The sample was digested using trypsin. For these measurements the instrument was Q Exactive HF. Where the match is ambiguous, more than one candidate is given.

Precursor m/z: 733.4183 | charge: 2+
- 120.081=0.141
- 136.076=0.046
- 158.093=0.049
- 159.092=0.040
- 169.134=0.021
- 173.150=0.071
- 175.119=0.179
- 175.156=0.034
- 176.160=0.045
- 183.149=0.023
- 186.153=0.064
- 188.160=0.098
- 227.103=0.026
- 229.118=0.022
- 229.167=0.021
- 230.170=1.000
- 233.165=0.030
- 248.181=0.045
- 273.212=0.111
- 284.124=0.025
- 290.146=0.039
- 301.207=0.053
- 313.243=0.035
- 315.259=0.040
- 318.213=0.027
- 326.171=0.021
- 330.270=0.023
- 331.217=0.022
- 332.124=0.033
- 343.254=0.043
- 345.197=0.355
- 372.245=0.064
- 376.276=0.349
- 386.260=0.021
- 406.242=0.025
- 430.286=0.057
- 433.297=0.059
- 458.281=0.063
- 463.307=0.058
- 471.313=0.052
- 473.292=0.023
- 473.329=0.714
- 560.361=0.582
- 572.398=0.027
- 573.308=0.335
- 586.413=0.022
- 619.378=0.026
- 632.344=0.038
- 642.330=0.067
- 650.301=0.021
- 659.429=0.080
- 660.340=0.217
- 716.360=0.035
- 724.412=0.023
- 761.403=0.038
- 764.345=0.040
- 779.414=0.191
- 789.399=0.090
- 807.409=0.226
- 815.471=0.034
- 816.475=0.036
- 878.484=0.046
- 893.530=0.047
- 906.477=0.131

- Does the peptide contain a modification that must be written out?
  Yes, namely a TMT 6/10/11-plex tag on the N-terminus and a TMT 6/10/11-plex tag on K9.

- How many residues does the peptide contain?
  It contains 9 residues.

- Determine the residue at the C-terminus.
  Residue: lysine (K).

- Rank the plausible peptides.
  {"[+229.1629]-DIDSFVPSK[+229.1629]": 0.99}

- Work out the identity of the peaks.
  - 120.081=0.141 [Imm-F]
- 136.076=0.046 [?]
- 158.093=0.049 [?]
- 159.092=0.040 [?]
- 169.134=0.021 [?]
- 173.150=0.071 [?]
- 175.119=0.179 [?]
- 175.156=0.034 [?]
- 176.160=0.045 [?]
- 183.149=0.023 [?]
- 186.153=0.064 [?]
- 188.160=0.098 [?]
- 227.103=0.026 [?]
- 229.118=0.022 [internal ID]
- 229.167=0.021 [?]
- 230.170=1.000 [cleaved tag]
- 233.165=0.030 [?]
- 248.181=0.045 [?]
- 273.212=0.111 [?]
- 284.124=0.025 [?]
- 290.146=0.039 [?]
- 301.207=0.053 [?]
- 313.243=0.035 [?]
- 315.259=0.040 [?]
- 318.213=0.027 [?]
- 326.171=0.021 [?]
- 330.270=0.023 [?]
- 331.217=0.022 [?]
- 332.124=0.033 [?]
- 343.254=0.043 [?]
- 345.197=0.355 [b1]
- 372.245=0.064 [?]
- 376.276=0.349 [y1]
- 386.260=0.021 [?]
- 406.242=0.025 [?]
- 430.286=0.057 [a2]
- 433.297=0.059 [?]
- 458.281=0.063 [b2]
- 463.307=0.058 [y2]
- 471.313=0.052 [?]
- 473.292=0.023 [?]
- 473.329=0.714 [?]
- 560.361=0.582 [y3]
- 572.398=0.027 [?]
- 573.308=0.335 [b3]
- 586.413=0.022 [?]
- 619.378=0.026 [?]
- 632.344=0.038 [a4]
- 642.330=0.067 [b4-H2O]
- 650.301=0.021 [?]
- 659.429=0.080 [y4]
- 660.340=0.217 [b4]
- 716.360=0.035 [?]
- 724.412=0.023 [precursor-H2O++]
- 761.403=0.038 [?]
- 764.345=0.040 [?]
- 779.414=0.191 [a5]
- 789.399=0.090 [b5-H2O]
- 807.409=0.226 [b5]
- 815.471=0.034 [?]
- 816.475=0.036 [?]
- 878.484=0.046 [a6]
- 893.530=0.047 [y6]
- 906.477=0.131 [b6]